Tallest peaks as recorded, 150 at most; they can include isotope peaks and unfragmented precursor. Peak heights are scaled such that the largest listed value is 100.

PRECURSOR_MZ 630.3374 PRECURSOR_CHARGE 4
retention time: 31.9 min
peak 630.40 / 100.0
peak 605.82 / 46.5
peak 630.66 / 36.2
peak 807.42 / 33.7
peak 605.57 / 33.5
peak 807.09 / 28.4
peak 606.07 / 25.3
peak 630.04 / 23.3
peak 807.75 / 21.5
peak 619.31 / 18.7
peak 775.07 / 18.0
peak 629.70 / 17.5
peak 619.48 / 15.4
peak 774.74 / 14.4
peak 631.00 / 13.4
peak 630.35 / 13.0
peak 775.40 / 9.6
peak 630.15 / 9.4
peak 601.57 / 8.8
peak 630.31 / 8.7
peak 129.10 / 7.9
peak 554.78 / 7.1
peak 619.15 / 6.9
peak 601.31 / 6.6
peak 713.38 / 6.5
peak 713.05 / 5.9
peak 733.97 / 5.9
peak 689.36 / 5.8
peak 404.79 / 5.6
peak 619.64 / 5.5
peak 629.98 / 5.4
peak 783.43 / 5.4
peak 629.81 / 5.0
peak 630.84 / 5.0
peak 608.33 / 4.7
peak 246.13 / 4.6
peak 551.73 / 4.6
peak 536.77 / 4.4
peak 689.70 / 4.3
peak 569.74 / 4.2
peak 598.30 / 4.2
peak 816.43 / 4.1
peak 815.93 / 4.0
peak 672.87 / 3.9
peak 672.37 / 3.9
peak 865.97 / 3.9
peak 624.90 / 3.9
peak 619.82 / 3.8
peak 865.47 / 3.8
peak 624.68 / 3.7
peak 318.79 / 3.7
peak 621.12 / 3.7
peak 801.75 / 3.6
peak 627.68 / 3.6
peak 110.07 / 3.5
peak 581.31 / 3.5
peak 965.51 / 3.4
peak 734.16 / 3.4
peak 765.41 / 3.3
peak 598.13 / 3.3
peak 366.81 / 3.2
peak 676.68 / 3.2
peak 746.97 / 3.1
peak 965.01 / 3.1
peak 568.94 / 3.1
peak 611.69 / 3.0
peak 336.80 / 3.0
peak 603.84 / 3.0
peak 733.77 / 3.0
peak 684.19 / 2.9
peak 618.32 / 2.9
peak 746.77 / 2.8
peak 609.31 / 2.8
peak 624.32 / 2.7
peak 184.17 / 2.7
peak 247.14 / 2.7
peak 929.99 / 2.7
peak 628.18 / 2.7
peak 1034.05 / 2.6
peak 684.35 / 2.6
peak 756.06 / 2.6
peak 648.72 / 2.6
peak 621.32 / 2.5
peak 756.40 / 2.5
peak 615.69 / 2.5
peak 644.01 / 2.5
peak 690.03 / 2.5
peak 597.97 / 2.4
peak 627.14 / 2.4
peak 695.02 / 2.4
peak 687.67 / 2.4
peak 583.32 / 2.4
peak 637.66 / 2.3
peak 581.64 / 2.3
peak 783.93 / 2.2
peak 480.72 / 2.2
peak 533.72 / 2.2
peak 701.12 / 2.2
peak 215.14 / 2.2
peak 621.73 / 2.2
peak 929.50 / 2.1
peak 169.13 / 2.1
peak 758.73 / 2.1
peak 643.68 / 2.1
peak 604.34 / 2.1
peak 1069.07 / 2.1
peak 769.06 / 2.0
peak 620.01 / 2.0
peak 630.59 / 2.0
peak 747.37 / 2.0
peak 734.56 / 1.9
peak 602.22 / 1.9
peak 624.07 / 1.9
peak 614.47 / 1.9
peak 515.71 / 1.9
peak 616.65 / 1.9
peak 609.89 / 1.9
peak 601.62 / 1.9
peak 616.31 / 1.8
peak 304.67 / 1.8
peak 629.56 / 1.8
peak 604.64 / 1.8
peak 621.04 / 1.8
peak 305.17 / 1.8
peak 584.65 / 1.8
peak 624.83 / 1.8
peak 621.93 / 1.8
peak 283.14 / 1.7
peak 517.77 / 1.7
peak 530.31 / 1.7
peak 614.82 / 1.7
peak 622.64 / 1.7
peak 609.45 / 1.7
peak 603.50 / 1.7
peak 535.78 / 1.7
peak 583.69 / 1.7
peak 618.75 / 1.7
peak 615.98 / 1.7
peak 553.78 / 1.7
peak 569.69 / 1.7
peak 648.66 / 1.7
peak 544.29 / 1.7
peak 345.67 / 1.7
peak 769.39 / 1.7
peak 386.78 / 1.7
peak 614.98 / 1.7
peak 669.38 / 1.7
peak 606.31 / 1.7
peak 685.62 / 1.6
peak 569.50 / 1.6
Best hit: VPGQAHAQVTWHKRGGSLPARHQ
Match probability: 0.99
Formula: C110H172N40O29
Theoretical neutral mass: 2517.3214 Da
Share of listed intensity explained: 37%
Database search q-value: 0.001
Protein match: Basement membrane-specific heparan sulfate proteoglycan core protein (HSPG2, P98160)
Location: 2175-2197
Species: Homo sapiens
Fragment ions: 110.07 immonium H, 169.13 a2, 283.14 internal PGQ, 304.67 y5++, 544.29 y14+++, 581.31 y21++++, 603.84 y11++, 604.34 y11++ M+1, 605.57 y22++++, 605.82 y22++++ M+1, 606.07 y22++++ M+2, 608.33 y5, 637.66 b18+++, 643.68 y17+++, 644.01 y17+++ M+1, 672.37 y12++, 672.87 y12++ M+1, 689.36 y18+++, 689.70 y18+++ M+1, 690.03 y18+++ M+2, 713.05 y19+++, 713.38 y19+++ M+1, 765.41 y13++, 774.74 y21+++, 775.07 y21+++ M+1, 775.40 y21+++ M+2, 807.09 y22+++, 807.42 y22+++ M+1, 807.75 y22+++ M+2, 815.93 y14++, 816.43 y14++ M+1, 865.47 y8, 929.50 y16++, 929.99 y16++ M+1, 965.01 y17++, 965.51 y17++ M+1, 1069.07 y19++

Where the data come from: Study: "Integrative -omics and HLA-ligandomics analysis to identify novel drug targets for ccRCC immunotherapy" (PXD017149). The specimen is from Homo sapiens. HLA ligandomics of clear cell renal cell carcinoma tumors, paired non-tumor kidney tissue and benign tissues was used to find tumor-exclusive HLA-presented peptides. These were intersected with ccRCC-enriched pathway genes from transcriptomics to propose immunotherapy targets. Sample conditions: material: tumor tissue; clinical group: clear cell renal cell carcinoma; extract: HLA class II peptides (Tü39 and L243 immunoprecipitation). No enzymatic digestion preceded the measurement of these peptides. Mass spectrometer: LTQ Orbitrap. Fragmentation method: HCD.